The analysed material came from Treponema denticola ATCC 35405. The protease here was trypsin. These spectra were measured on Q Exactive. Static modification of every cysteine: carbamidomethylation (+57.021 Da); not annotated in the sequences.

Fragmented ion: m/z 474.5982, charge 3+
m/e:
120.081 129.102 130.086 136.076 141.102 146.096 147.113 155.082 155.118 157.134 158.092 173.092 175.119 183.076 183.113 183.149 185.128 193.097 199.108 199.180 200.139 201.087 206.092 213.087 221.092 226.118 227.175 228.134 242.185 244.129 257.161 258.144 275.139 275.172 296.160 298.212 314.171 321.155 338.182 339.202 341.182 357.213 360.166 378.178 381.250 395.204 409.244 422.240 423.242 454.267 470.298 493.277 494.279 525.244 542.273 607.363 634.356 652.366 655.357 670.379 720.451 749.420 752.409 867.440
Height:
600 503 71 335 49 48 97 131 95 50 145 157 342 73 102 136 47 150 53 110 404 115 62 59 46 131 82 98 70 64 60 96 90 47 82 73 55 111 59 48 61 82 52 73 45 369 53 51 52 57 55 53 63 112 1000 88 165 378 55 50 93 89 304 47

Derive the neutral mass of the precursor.
1420.773 Da, the result of (m/z minus 1.00728) times 3.

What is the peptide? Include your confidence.
EALLKDPIFGYR (0.99)

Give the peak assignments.
120.081: immonium F, 136.076: immonium Y, 157.134: internal AL-CO, 158.092: y1-NH3, 173.092: a2, 175.119: y1, 183.076: b2-H2O, 185.128: internal AL, 193.097: internal GY-CO, 199.180: internal LL-CO, 201.087: b2, 213.087: internal DP, 221.092: internal GY, 227.175: internal LL, 242.185: internal LK, 244.129: internal KD, 296.160: b3-H2O, 298.212: internal ALL, 314.171: b3, 321.155: y2-NH3, 338.182: y2, 341.182: internal KDP, 357.213: internal LKD, 378.178: y3-NH3, 395.204: y3, 409.244: b4-H2O, 454.267: internal LKDP, 470.298: internal LLKD, 525.244: y4-NH3, 542.273: y4, 652.366: b6-H2O, 655.357: y5, 670.379: b6, 749.420: b7-H2O, 752.409: y6, 867.440: y7

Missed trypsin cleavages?
Missed after K5; count 1.

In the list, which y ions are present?
y1, y2, y3, y4, y5, y6 and y7.

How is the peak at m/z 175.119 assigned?
The annotation at m/z 175.119 is y1, which stands for the last residue (R), charge 1+.